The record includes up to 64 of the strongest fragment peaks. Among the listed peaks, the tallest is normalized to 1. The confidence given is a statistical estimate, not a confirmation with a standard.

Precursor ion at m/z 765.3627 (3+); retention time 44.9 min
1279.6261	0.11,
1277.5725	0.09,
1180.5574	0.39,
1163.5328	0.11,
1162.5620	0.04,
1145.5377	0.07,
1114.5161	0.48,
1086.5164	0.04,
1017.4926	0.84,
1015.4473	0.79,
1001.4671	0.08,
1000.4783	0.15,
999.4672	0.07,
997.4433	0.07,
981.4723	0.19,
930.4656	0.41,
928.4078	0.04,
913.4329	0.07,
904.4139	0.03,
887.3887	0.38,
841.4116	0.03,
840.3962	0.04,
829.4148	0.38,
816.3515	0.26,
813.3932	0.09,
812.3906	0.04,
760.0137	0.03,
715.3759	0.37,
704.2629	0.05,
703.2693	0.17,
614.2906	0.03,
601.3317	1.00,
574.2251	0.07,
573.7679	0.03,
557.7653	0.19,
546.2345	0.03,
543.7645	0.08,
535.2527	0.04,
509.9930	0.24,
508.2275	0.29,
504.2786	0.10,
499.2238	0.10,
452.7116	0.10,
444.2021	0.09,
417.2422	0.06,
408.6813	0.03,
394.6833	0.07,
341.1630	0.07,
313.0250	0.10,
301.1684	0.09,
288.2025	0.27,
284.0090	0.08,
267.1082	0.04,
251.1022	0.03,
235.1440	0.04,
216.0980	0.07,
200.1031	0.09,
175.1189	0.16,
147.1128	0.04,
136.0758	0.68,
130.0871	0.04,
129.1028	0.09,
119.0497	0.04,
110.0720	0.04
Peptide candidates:
#1 SN[+0.9840]AYHELAQVYSTNNPSELR (confidence 99%)
Elemental formula: C98H148N28O36 | Monoisotopic mass: 2293.0611 Da | Precursor mass error: +2.3 ppm | Cleavages seen: 15 of 19 | Protein match: COP9 signalosome complex subunit 3 (COPS3, Q9UNS2) | Residues: 257-276 | Species: Homo sapiens
Assignments: 601.3317 -> y5; 1017.4926 -> y9; 1015.4473 -> b9; 136.0758 -> imm Y; 1114.5161 -> b10; 930.4656 -> y8; 1180.5574 -> y10; 829.4148 -> y7; 887.3887 -> b8; 715.3759 -> y6; 508.2275 -> b9(2+); 288.2025 -> y2; 816.3515 -> b7; 557.7653 -> b10(2+); 703.2693 -> b6; 175.1189 -> y1; 1279.6261 -> y11; 1163.5328 -> y10-NH3; 504.2786 -> y4; 499.2238 -> b9-H2O(2+); 444.2021 -> b8(2+); 1277.5725 -> b11; 301.1684 -> y5(2+); 200.1031 -> int(AQ); 913.4329 -> y8-NH3; 574.2251 -> b5; 997.4433 -> b9-H2O; 216.0980 -> int(TN); 417.2422 -> y3; 110.0720 -> imm H; 267.1082 -> int(HE); 812.3906 -> y7-NH3; 1086.5164 -> a10; 546.2345 -> a5; 251.1022 -> int(YS); 408.6813 -> b7(2+)

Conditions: organism=Homo sapiens. Peptide fragmentation: HCD.